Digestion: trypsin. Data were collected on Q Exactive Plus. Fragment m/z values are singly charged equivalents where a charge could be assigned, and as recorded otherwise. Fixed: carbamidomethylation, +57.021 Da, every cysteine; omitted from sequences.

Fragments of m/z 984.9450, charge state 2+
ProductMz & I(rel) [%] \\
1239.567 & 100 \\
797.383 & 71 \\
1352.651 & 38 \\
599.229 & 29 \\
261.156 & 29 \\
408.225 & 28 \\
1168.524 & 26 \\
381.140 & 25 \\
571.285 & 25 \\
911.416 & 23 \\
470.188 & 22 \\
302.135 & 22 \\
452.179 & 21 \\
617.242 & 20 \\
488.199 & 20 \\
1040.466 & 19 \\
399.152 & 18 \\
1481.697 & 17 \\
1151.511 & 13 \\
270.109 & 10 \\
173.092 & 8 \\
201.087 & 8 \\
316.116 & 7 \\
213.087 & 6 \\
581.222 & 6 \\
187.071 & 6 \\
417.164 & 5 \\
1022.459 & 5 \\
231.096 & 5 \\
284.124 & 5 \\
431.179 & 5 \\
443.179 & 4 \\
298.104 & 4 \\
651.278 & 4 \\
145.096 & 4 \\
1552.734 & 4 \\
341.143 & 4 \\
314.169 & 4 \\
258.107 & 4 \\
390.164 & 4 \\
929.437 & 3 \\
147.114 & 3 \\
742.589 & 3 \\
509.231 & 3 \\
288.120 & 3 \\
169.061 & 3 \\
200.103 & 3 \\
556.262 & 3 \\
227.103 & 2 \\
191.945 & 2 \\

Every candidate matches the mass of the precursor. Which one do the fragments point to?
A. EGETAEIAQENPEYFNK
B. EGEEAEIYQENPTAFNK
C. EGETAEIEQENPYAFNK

Answer A: EGETAEIAQENPEYFNK.

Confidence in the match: 99%
Fragment ions: internal TA-28 = 145.096; y1 = 147.114; b2-18 = 169.061; internal TA = 173.092; b2 = 187.071; internal AQ = 200.103; internal AE = 201.087; internal ET-18 = 213.087; internal PE = 227.103; internal ET = 231.096; internal QE = 258.107; y2 = 261.156; internal ETA-18 = 284.124; a3 = 288.120; b3-18 = 298.104; internal ETA = 302.135; internal AEI = 314.169; b3 = 316.116; internal PEY = 390.164; b4-18 = 399.152; y3 = 408.225; b4 = 417.164; internal ETAE = 431.179; b5-18 = 470.188; b5 = 488.199; y4 = 571.285; b6-18 = 599.229; b6 = 617.242; internal PEYFN = 651.278; y6 = 797.383; y7 = 911.416; b9 = 929.437; y8-18 = 1022.459; y8 = 1040.466; y9-17 = 1151.511; y9 = 1168.524; y10 = 1239.567; y11 = 1352.651; y12 = 1481.697; y13 = 1552.734